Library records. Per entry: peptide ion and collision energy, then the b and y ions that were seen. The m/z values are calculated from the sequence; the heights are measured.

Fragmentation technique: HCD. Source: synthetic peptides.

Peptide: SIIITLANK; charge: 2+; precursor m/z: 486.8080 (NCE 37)
147.113, 17 "y1"
201.123, 100 "b2"
261.156, 65 "y2"
314.207, 14 "b3"
332.193, 69 "y3"
445.277, 34 "y4"
546.325, 94 "y5"
659.409, 55 "y6"
772.493, 43 "y7"

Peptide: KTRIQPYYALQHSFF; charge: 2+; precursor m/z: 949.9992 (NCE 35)
166.086, 13 "y1"
313.155, 11 "y2"
386.251, 32 "b3"
444.259, 12 "b7(2+)"
499.335, 15 "b4"
525.790, 34 "b8(2+)"
537.246, 92 "y4"
561.309, 82 "b9(2+)"
617.851, 45 "b10(2+)"
627.394, 89 "b5"
665.304, 12 "y5"
681.880, 24 "b11(2+)"
724.446, 6 "b6"
750.410, 63 "b12(2+)"
778.388, 11 "y6"
793.926, 85 "b13(2+)"
849.425, 9 "y7"
867.460, 23 "b14(2+)"
887.510, 17 "b7"
1050.573, 28 "b8"
1121.610, 54 "b9"
1234.694, 55 "b10"
1362.753, 100 "b11"

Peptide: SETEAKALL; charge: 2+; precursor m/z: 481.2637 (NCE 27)
132.102, 38 "y1"
217.082, 100 "b2"
245.186, 8 "y2"
316.223, 1 "y3"
318.130, 13 "b3"
322.703, 1 "y6(2+)"
359.174, 2 "b7(2+)"
373.226, 16 "y7(2+)"
415.716, 2 "b8(2+)"
437.748, 1 "y8(2+)"
444.318, 16 "y4"
447.172, 3 "b4"
515.355, 47 "y5"
518.209, 5 "b5"
644.398, 28 "y6"
646.304, 5 "b6"
717.341, 30 "b7"
745.445, 88 "y7"
830.425, 21 "b8"
874.488, 1 "y8"

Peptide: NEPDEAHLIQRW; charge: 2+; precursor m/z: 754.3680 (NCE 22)
244.093, 7 "b2"
341.146, 1 "b3"
361.198, 2 "y2"
456.173, 1 "b4"
462.264, 1 "y7(2+)"
489.257, 6 "y3"
526.785, 1 "y8(2+)"
585.215, 2 "b5"
602.341, 6 "y4"
632.825, 100 "y10(2+)"
652.323, 10 "b11(2+)"
656.252, 2 "b6"
697.347, 3 "y11(2+)"
715.425, 5 "y5"
793.311, 4 "b7"
852.484, 8 "y6"
906.395, 5 "b8"
923.521, 4 "y7"
1019.479, 4 "b9"
1052.564, 2 "y8"
1147.538, 2 "b10"
1167.591, 1 "y9"
1264.643, 14 "y10"

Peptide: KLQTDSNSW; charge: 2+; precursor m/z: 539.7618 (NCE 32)
205.097, 100 "y1"
242.186, 10 "b2"
292.129, 57 "y2"
370.245, 28 "b3"
437.717, 7 "b8(2+)"
471.293, 8 "b4"
586.320, 25 "b5"
673.352, 18 "b6"
709.279, 1 "y6"
787.394, 43 "b7"
874.427, 45 "b8"

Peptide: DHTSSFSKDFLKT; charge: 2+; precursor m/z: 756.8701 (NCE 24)
120.066, 1 "y1"
248.160, 37 "y2"
253.093, 76 "b2"
354.141, 25 "b3"
361.245, 7 "y3"
441.173, 7 "b4"
503.217, 2 "b9(2+)"
508.313, 12 "y4"
528.205, 5 "b5"
576.751, 5 "b10(2+)"
623.340, 6 "y5"
630.827, 6 "y11(2+)"
633.293, 13 "b11(2+)"
675.273, 5 "b6"
697.341, 100 "b12(2+)"
699.357, 44 "y12(2+)"
751.435, 3 "y6"
762.305, 4 "b7"
838.467, 6 "y7"
890.400, 4 "b8"
985.535, 5 "y8"
1005.427, 8 "b9"
1072.567, 6 "y9"
1152.496, 8 "b10"
1159.599, 15 "y10"
1260.647, 22 "y11"
1265.580, 26 "b11"

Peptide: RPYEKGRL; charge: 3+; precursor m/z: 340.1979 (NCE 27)
254.161, 47 "b2"
345.224, 100 "y3"
417.224, 82 "b3"
473.319, 52 "y4"
546.267, 25 "b4"
602.362, 21 "y5"

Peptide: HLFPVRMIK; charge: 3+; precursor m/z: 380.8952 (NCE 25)
147.113, 52 "y1"
248.139, 5 "b4(2+)"
251.150, 100 "b2"
260.197, 6 "y2"
323.707, 1 "y5(2+)"
372.233, 100 "y6(2+)"
375.724, 79 "b6(2+)"
391.237, 4 "y3"
398.219, 41 "b3"
441.244, 88 "b7(2+)"
445.768, 98 "y7(2+)"
495.271, 4 "b4"
497.786, 86 "b8(2+)"
502.310, 37 "y8(2+)"
547.338, 22 "y4"
594.340, 1 "b5"
646.407, 13 "y5"
743.460, 64 "y6"
881.481, 10 "b7"
890.528, 2 "y7"